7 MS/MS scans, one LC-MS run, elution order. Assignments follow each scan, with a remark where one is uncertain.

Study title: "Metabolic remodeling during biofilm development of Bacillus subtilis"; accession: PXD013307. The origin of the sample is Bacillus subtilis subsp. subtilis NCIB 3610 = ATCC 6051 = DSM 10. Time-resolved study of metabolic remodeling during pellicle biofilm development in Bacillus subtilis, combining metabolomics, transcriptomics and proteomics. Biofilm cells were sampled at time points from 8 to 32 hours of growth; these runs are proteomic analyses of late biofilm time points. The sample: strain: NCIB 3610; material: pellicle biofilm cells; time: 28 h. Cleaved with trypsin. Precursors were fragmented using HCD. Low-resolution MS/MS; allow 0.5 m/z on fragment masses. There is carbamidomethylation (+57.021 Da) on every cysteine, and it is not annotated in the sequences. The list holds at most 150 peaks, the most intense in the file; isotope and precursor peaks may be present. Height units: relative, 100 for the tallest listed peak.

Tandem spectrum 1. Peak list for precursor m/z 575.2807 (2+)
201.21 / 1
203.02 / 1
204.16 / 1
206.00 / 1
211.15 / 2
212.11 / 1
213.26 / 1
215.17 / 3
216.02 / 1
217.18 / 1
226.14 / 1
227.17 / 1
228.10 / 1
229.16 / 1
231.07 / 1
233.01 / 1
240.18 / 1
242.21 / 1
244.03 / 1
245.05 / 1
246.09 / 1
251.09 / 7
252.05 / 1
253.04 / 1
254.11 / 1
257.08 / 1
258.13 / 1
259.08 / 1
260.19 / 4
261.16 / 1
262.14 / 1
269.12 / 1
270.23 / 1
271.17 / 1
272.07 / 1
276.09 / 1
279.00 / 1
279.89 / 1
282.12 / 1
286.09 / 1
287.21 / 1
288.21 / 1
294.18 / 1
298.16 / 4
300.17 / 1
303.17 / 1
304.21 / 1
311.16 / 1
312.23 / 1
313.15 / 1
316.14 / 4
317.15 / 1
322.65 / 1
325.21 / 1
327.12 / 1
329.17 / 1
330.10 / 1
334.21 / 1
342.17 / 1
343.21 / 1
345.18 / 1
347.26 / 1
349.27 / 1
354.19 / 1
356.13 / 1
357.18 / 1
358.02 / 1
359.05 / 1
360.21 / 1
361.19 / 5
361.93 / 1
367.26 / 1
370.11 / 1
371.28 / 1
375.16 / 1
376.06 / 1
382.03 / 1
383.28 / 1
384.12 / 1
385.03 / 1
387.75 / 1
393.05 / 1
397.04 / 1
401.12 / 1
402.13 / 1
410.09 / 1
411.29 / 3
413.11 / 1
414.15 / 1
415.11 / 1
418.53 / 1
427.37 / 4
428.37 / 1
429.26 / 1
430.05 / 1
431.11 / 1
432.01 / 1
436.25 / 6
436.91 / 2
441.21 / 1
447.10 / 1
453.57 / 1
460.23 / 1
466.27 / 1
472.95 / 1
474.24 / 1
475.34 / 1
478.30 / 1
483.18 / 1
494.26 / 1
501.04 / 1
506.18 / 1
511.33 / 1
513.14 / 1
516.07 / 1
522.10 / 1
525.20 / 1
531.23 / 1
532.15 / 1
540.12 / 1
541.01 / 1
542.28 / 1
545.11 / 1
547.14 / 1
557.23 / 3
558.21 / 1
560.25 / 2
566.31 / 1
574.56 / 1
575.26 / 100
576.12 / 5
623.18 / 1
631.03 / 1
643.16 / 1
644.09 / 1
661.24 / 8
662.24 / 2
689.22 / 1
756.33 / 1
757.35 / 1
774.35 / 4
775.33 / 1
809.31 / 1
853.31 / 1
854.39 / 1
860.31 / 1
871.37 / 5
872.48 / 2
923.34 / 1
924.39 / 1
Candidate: DYPLTEQQR, 85%
Mods: none
Monoisotopic mass: 1148.5462 Da
Share of listed intensity explained: 17%
Species: Bacillus subtilis
Interpreted peaks:
* 251.09 = a(2)+
* 279.00 = b(2)+
* 303.17 = y(2)+
* 376.06 = b(3)+
* 431.11 = y(3)+
* 432.01 = y(3)+ 13C
* 436.25 = y(7)++
* 560.25 = y(4)+
* 661.24 = y(5)+
* 662.24 = y(5)+ 13C
* 756.33 = y(6)-H2O+
* 774.35 = y(6)+
* 775.33 = y(6)+ 13C
* 871.37 = y(7)+
* 872.48 = y(7)+ 13C

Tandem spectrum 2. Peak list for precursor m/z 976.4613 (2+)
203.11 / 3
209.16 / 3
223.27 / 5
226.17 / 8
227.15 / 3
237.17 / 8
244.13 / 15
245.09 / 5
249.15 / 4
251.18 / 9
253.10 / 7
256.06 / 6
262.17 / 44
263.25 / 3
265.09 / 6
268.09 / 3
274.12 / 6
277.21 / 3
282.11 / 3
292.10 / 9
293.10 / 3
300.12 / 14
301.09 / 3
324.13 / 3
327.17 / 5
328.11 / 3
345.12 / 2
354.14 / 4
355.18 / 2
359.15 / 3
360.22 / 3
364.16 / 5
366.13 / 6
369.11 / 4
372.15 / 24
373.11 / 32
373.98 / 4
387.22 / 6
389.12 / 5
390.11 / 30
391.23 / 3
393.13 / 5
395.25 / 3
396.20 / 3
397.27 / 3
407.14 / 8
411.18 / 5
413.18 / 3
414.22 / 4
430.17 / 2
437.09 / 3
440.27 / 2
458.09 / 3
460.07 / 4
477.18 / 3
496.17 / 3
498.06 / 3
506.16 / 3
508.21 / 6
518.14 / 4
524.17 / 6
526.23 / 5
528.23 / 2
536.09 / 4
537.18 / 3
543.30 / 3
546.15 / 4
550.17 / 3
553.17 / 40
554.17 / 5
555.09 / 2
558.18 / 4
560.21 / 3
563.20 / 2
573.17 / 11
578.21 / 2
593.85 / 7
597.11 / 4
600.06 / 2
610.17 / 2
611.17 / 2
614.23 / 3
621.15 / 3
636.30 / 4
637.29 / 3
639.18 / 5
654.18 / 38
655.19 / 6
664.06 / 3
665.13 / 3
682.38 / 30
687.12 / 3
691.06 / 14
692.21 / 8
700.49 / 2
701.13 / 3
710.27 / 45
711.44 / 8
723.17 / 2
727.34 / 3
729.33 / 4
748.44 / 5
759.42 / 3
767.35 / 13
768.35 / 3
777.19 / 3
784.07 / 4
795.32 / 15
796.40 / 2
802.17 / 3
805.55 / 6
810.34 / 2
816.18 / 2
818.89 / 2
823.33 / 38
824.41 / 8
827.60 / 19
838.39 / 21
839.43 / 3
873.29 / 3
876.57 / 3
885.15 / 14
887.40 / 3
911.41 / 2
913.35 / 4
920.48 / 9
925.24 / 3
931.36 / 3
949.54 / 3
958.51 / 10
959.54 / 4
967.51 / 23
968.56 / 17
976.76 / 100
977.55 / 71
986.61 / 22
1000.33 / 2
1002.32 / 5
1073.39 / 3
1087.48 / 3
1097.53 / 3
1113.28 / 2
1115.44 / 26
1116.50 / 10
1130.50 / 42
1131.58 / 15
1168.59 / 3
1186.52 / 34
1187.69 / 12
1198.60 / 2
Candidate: no confident match

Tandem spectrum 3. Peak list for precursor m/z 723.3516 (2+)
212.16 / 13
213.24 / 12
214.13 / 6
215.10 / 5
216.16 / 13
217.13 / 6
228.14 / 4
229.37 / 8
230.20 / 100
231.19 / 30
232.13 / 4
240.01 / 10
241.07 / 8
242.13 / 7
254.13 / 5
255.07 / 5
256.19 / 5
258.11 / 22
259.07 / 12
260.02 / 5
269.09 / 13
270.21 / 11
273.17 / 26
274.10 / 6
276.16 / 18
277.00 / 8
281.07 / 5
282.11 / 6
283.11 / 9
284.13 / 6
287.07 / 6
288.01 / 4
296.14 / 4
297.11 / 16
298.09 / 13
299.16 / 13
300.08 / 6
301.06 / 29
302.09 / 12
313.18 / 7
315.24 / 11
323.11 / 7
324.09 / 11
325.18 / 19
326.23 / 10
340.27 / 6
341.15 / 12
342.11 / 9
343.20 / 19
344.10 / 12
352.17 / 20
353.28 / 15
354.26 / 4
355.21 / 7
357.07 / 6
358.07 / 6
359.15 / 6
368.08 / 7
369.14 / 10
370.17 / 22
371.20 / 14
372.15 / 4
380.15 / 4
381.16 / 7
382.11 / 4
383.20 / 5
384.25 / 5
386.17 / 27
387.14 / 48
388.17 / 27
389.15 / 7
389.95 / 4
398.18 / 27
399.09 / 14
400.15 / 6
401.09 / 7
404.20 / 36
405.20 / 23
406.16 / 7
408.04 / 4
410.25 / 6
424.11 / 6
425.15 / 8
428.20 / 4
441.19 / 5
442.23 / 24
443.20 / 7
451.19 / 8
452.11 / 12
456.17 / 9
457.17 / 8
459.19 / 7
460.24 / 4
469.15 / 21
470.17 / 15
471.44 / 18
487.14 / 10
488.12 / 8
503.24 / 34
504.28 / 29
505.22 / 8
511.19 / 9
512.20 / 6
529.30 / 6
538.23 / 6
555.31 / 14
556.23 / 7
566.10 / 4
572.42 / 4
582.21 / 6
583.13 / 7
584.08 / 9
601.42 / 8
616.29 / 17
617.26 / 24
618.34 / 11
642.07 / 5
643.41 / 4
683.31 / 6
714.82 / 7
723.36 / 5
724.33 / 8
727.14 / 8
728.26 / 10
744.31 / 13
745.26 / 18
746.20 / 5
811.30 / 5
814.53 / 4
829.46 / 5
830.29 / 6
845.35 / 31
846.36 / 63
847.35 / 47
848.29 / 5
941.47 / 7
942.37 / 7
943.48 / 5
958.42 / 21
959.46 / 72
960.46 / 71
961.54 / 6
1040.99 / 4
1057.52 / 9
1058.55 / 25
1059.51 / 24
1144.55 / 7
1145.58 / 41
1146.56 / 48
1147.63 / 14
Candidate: no confident match

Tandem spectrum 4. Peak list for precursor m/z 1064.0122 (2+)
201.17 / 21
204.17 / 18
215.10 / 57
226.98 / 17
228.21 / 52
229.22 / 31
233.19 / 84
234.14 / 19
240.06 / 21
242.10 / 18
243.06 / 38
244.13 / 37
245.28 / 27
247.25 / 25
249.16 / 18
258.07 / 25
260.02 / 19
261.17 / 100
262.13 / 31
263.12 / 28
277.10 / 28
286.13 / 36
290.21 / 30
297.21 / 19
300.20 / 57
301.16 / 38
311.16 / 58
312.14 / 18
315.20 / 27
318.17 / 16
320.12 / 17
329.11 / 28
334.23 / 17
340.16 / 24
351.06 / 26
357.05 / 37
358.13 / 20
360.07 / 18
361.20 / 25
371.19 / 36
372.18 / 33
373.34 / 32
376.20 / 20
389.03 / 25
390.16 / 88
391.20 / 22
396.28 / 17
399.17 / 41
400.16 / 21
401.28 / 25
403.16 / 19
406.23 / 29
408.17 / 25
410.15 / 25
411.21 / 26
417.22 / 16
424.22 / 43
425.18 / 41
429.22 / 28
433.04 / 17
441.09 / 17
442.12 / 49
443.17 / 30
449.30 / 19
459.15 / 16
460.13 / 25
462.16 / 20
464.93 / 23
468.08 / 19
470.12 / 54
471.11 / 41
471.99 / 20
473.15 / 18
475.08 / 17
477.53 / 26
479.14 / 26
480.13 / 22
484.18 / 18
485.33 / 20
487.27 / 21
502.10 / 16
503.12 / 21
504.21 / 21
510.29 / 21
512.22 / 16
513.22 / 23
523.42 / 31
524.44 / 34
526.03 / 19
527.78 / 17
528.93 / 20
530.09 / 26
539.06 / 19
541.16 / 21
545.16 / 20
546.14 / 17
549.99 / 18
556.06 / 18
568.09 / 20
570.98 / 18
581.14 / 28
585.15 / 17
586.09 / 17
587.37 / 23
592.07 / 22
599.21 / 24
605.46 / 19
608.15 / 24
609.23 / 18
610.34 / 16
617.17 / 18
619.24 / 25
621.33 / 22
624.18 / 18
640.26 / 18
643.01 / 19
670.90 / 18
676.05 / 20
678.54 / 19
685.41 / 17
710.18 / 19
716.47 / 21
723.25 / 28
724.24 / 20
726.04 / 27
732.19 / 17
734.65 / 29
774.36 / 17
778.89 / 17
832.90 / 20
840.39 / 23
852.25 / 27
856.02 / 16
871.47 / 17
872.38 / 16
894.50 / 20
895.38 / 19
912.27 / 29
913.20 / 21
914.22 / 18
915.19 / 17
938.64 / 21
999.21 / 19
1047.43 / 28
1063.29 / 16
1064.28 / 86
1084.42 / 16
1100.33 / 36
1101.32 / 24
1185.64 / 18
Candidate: TVYDLLM[+15.9949]NDQELGNLMNK, 40% or TVYDLLMNDQELGNLM[+15.9949]NK, 5%
The doubt is over which residue is modified.
Interpreted peaks (best match):
* 201.17 = b(2)+
* 243.06 = y(2)-H2O+
* 261.17 = y(2)+
* 479.14 = b(4)+
* 619.24 = y(5)+

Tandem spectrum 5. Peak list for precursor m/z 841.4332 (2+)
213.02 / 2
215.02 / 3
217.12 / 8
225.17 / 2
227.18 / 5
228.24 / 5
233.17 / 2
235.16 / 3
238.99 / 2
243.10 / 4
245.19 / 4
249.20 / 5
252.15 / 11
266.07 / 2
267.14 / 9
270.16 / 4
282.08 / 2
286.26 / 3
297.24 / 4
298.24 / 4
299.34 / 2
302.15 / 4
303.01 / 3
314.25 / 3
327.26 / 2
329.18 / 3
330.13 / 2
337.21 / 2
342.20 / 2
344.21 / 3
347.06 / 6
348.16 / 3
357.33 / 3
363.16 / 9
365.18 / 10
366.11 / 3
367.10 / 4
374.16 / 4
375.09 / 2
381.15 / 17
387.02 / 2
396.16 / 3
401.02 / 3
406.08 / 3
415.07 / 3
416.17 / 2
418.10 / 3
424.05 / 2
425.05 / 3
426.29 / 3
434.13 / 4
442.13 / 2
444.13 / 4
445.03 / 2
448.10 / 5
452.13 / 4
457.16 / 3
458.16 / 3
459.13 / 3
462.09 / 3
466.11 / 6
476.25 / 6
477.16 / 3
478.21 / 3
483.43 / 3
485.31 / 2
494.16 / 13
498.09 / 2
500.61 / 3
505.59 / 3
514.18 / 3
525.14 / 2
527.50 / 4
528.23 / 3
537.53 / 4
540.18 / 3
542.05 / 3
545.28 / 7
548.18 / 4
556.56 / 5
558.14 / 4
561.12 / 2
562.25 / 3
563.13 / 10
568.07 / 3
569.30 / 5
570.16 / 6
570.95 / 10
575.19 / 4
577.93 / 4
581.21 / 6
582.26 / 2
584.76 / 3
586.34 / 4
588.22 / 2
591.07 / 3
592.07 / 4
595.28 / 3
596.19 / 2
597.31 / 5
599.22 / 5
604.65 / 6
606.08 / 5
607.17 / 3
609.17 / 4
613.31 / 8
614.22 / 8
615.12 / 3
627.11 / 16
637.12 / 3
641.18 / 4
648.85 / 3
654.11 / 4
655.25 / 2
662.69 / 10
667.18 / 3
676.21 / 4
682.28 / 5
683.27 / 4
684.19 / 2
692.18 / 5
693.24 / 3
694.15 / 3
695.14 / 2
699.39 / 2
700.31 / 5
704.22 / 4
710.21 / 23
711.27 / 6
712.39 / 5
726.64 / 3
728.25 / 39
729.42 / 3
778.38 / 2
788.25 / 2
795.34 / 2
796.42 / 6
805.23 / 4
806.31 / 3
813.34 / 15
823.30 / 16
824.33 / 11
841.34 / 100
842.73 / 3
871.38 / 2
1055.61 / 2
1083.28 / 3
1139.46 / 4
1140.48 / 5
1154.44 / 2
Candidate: unassigned

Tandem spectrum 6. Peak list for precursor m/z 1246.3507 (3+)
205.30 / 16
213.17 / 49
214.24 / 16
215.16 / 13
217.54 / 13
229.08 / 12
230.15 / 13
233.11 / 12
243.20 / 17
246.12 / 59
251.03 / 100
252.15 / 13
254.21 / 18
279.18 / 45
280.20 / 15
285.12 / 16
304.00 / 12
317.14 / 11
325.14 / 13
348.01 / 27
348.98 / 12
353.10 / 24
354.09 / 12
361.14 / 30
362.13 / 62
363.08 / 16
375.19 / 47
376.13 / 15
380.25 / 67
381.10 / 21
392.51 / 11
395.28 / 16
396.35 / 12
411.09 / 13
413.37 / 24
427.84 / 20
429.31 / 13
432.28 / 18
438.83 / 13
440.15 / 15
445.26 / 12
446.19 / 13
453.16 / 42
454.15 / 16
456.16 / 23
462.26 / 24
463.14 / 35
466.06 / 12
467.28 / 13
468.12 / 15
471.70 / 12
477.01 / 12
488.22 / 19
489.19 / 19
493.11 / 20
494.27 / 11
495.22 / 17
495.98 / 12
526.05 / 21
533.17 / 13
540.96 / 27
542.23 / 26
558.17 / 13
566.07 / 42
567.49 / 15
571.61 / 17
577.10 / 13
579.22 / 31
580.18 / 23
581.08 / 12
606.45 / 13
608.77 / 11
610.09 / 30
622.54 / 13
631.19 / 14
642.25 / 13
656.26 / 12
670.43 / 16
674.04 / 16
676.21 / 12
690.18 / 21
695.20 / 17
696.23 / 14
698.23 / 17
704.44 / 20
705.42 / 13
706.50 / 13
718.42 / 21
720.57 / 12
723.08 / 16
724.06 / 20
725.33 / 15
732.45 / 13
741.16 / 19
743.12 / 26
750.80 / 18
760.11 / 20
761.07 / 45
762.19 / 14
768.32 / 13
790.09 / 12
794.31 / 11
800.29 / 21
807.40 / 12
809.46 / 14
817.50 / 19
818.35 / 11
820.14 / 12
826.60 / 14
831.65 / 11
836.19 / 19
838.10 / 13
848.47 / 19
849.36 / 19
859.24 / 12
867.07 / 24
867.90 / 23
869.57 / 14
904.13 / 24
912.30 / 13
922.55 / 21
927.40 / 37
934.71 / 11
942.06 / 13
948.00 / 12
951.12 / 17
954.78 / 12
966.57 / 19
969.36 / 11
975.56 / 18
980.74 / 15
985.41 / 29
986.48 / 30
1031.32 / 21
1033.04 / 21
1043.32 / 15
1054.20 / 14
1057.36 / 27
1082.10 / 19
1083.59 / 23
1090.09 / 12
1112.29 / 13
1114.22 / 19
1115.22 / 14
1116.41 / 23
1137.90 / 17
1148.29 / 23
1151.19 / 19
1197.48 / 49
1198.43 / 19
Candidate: not identified

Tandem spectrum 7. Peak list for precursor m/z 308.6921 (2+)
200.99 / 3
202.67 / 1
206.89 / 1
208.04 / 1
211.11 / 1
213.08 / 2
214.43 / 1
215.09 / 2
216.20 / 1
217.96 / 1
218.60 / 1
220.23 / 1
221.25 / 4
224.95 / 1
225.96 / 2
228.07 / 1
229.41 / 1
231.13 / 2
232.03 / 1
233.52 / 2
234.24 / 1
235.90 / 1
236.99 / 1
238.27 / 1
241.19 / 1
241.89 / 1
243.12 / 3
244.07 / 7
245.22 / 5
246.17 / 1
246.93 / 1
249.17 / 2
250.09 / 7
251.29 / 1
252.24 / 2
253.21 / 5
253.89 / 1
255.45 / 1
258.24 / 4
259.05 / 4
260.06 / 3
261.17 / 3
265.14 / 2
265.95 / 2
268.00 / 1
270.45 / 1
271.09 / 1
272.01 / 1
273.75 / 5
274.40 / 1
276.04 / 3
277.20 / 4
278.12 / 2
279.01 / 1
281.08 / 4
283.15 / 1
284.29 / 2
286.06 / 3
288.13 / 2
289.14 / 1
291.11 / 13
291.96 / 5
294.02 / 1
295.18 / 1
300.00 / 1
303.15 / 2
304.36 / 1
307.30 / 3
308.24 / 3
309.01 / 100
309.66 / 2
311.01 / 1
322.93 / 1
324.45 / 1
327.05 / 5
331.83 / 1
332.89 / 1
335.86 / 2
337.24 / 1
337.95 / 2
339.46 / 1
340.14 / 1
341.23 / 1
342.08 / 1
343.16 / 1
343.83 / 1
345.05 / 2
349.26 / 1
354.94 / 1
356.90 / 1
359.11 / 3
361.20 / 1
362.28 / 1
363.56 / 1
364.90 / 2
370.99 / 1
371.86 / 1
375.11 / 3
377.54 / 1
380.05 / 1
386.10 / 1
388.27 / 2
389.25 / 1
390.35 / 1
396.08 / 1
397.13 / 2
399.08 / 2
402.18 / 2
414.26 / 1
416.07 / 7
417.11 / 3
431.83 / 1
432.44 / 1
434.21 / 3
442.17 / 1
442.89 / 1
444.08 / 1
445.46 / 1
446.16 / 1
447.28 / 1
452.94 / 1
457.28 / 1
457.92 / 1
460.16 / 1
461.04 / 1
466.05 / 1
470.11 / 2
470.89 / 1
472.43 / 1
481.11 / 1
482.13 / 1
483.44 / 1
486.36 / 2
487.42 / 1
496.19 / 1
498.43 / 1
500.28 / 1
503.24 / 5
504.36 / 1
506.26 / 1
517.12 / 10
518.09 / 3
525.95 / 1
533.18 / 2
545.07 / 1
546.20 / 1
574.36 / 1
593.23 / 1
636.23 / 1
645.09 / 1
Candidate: none found